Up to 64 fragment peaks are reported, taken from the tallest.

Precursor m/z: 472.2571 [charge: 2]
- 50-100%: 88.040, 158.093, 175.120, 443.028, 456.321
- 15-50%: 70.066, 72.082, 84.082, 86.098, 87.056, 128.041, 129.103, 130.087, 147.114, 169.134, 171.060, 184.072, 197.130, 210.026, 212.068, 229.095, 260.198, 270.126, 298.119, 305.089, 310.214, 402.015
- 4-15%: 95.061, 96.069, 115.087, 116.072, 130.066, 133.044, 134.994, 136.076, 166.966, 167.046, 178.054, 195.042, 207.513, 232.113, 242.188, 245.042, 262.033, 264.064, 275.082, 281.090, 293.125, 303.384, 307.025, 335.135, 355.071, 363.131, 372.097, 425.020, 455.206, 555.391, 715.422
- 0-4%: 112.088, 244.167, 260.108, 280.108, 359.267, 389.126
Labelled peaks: 147.11: y(1) +K; 260.20: y(2) +L; 359.27: y(3) +V; 456.32: y(4) +P; 555.39: y(5) +V; 715.42: y(6) +C(cam); 229.10: b(2) +NN; 389.13: b(3) +C(cam); 129.10: y(1)-18; 130.09: y(1)-17; 242.19: y(2)-18; 212.07: b(2)-17; 372.10: b(3)-17; 87.06: a(1); 310.21: PVL internal; 70.07: imm P; 72.08: imm V; 84.08: imm K-17; 86.10: imm L/I; 133.04: imm C(cam)
Match: NNC(cam)VPVLK
Est. probability: 99%
Lower-ranked matches: nothing close
Mods: carbamidomethylation on C3
Chemical formula: C40H70N12O12S
Theoretical neutral mass: 942.4957 Da
Share of listed intensity explained: 36%
Bonds covered: 6 of 7
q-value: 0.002
Neutral mass: 942.500 Da
Termini: one end was not made by the enzyme
Order not fixed by the main ion series: none

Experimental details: Enzyme used for proteolysis: trypsin. Fragment spectra were generated by HCD and measured on Q Exactive HF.